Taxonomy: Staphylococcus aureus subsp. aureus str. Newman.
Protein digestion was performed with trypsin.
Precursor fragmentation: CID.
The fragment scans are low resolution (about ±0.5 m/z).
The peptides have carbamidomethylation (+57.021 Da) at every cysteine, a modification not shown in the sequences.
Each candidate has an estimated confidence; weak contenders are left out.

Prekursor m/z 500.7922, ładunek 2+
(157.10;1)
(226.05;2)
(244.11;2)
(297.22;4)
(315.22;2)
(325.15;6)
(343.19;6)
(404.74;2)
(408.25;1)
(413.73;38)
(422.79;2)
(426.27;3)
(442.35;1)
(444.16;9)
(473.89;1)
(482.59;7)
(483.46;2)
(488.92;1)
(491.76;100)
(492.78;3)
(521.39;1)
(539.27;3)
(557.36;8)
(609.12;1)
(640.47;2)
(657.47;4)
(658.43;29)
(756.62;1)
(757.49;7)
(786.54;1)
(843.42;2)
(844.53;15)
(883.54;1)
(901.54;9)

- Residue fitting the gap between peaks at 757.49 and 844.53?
  Observed 87.04, residue mass 87.03, matched to serine (S).

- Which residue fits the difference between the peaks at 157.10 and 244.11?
  The two peaks differ by 87.01; this matches serine (S), residue mass 87.03.

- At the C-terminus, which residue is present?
  K, that is, lysine.

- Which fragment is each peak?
  y7 (757.49) | y8 +S (844.53) | y8++ (422.79) | y9 +G (901.54) | b2 +VG (157.10) | b3 +S (244.11) | y8-H2O++ (413.73) | y9-H2O (883.54) | a4 (315.22) | y4 or b5 (444.16) | y6 or b7 (658.43) | precursor-H2O++ (491.76)

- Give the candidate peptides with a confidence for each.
  VGSVTLTSTK[+8.0142]
Reliability: 99%

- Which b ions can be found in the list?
  b2 and b3.